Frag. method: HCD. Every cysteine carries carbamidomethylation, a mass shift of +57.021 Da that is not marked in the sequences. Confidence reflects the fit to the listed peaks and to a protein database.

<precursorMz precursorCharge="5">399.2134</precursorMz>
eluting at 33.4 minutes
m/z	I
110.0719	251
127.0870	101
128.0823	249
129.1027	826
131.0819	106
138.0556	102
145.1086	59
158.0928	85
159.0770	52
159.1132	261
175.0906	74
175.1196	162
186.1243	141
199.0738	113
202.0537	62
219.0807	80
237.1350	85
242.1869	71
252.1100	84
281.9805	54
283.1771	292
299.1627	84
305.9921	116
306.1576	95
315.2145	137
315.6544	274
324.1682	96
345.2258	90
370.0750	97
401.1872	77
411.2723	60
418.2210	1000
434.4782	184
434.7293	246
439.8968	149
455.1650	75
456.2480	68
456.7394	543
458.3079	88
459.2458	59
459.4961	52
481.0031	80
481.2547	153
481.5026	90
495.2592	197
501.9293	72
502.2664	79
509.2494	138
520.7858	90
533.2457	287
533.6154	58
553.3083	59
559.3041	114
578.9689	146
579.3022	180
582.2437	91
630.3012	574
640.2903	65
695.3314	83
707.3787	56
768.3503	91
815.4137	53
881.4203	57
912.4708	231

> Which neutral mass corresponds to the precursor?
Subtract 1.00728 from the m/z and multiply the result by 5: 1991.031 Da.

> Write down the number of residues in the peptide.
Number of residues: 18.

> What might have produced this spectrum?
ASVHNAMQLKPGKPN[+0.9840]GWR (confident, 98%)

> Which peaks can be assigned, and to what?
immonium H = 110.0719, a(2) = 131.0819, y(1)-NH3 = 158.0928, b(2) = 159.0770, y(1) = 175.1196, internal GK = 186.1243, internal VH = 237.1350, internal LK = 242.1869, internal HN = 252.1100, internal KPG = 283.1771, internal SVH-H2O = 306.1576, y(5)++ = 315.6544, internal SVH = 324.1682, internal KPGK = 411.2723, y(3) = 418.2210, y(8)++ = 456.7394, a(5) = 481.2547, internal PGKPN[+0.9840] = 495.2592, b(5) = 509.2494, y(9)++ = 520.7858, y(4) = 533.2457, y(15)+++ = 578.9689, y(15)+++ 13C = 579.3022, y(5) = 630.3012, y(7) = 815.4137, y(8) = 912.4708